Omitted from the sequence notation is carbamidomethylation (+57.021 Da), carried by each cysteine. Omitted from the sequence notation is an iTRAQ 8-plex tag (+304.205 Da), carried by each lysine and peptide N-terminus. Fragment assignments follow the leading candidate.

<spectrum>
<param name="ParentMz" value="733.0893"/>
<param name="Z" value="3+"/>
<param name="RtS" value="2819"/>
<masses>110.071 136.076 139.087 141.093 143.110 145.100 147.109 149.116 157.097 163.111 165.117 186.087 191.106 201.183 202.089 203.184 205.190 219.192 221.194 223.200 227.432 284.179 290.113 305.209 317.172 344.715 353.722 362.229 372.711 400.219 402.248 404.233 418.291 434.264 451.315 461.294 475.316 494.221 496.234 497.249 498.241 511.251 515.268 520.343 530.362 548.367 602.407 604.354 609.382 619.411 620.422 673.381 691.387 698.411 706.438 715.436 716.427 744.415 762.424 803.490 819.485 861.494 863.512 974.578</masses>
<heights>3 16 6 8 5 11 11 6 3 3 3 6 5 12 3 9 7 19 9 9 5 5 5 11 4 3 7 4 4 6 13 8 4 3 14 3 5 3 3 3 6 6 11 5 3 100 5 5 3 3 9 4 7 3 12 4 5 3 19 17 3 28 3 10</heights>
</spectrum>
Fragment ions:
* 451.315 = y1 +K
* 609.382 = y3 +GT
* 706.438 = y4 +P
* 353.722 = y4^2
* 803.490 = y5 +P
* 402.248 = y5^2
* 362.229 = b1 +G
* 475.316 = b2 +L
* 604.354 = b3 +E
* 691.387 = b4 +S
* 762.424 = b5 +A
* 861.494 = b6 +V
* 974.578 = b7 +I
* 344.715 = y4-H2O^2
* 673.381 = b4-H2O
* 744.415 = b5-H2O
* 136.076 = imm. Y
* 305.209 = cleaved tag
Candidates, best first:
1. GLESAVIYGSLPPGTK | 0.99
Elemental formula: C86[13C]14H165N23[15N]2O29
Calculated mass: 2196.2615 Da
Bonds covered: 11 of 15
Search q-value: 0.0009
Residues the ladder does not order: Y8-L11, G14-T15

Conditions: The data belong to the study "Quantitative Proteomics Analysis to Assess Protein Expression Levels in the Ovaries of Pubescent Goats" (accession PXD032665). The biological source of the sample is Capra hircus. Experimental condition: strain: Anhui white goat; material: ovary; itraq mix: prepubertal and pubertal ovaries. Cleavage enzyme: trypsin. What were the spectra measured on? Q Exactive HF.